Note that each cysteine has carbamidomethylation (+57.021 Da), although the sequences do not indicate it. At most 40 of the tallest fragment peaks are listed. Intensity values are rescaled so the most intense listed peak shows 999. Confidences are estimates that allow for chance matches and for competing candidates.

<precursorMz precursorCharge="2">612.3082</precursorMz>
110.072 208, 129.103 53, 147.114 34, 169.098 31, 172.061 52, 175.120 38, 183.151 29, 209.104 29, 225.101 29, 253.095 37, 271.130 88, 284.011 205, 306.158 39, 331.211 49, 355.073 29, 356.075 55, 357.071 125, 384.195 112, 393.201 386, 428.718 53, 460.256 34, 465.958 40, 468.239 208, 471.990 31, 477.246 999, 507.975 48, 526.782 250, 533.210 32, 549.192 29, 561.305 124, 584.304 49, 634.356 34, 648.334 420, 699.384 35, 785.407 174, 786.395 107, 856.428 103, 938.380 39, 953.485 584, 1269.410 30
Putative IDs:
1. (ac)-EVPAHSTEVGR - secure
Modified residues: acetylation on the N-terminus; Monoisotopic mass: 1222.5942 Da; Precursor mass error: +6.2 ppm; Explained intensity: 76%; Backbone bonds with an ion: 9 of 10; Residues whose order the peaks leave open: V9-G10
Ion assignments: 110.072 is immonium H, 169.098 is internal PA, 172.061 is b1, 175.120 is y1, 209.104 is internal AH, 225.101 is internal HS, 271.130 is b2, 306.158 is internal PAH, 331.211 is y3, 384.195 is y7-H2O^2+, 393.201 is y7^2+, 428.718 is y8^2+, 460.256 is y4, 468.239 is y9-H2O^2+, 477.246 is y9^2+, 526.782 is y10^2+, 561.305 is y5, 648.334 is y6, 856.428 is y8, 953.485 is y9

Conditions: Species of origin: Homo sapiens. The protease used was trypsin. Peptides were fragmented with HCD.